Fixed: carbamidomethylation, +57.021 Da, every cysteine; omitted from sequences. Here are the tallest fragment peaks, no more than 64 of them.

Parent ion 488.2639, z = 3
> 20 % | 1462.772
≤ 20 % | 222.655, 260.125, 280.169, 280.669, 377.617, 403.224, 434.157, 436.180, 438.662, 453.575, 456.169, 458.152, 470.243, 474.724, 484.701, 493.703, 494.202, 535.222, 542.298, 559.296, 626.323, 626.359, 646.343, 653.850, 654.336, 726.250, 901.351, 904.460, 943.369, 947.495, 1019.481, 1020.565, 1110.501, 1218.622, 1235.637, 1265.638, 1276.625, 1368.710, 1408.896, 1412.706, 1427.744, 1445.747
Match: NLRLEYDDLRR
Estimated confidence: 90%
Modifications: none
Formula: C62H103N21O20
Share of listed intensity explained: 67%
Cleavages seen: 4 of 10
Species: Mus musculus
Observed mass: 1461.770 Da
Interpreted peaks:
222.655  y3++
280.169  y4++
1235.637  y9
626.359  b5
904.460  b7
1019.481  b8
542.298  y4-NH3
474.724  y7-H2O++
1218.622  y9-NH3
1462.772  parent

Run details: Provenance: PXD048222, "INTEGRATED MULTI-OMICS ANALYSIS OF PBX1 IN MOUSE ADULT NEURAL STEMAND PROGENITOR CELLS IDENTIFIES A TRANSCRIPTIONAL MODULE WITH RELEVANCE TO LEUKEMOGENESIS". The sample under study is from Mus musculus. Digestion was done with trypsin. Spectrometer: timsTOF Pro 2. Where isotope peaks gave a fragment's charge, it was converted to its singly charged m/z.